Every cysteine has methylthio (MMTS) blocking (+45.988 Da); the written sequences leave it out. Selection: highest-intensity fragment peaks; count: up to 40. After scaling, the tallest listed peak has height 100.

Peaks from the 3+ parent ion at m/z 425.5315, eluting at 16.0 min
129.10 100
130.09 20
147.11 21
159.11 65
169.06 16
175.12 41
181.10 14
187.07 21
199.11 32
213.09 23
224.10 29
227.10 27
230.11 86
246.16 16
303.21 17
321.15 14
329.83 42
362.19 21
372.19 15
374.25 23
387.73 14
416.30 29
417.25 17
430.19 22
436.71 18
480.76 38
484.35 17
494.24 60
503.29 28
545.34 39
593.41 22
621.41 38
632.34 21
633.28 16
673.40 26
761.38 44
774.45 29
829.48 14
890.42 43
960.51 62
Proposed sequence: EGTPEEEEARK, confident
Modifications: none
Formula: C51H83N15O23
Monoisotopic mass: 1273.5786 Da
Explained intensity: 40%
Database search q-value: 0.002
Order not fixed by the main ion series: E1-G2
Fragment ions:
129.10 100 y1-H2O+
130.09 20 y1-NH3+
147.11 21 y1+
159.11 65 none
169.06 16 b2-H2O+
175.12 41 none
181.10 14 none
187.07 21 b2+
199.11 32 none
213.09 23 none
224.10 29 none
227.10 27 none
230.11 86 none
246.16 16 none
303.21 17 y2+
321.15 14 none
329.83 42 y8+++
362.19 21 none
372.19 15 y6-H2O++
374.25 23 y3+
387.73 14 none
416.30 29 none
417.25 17 none
430.19 22 none
436.71 18 y7-H2O++
480.76 38 none
484.35 17 none
494.24 60 y8++
503.29 28 y4+
545.34 39 none
593.41 22 none
621.41 38 none
632.34 21 y5+
633.28 16 none
673.40 26 none
761.38 44 y6+
774.45 29 none
829.48 14 none
890.42 43 y7+
960.51 62 none

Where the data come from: Sample from Marchantia polymorpha. The protease here was trypsin. For these measurements the instrument was Orbitrap Exploris 480 and fragmentation was done by HCD.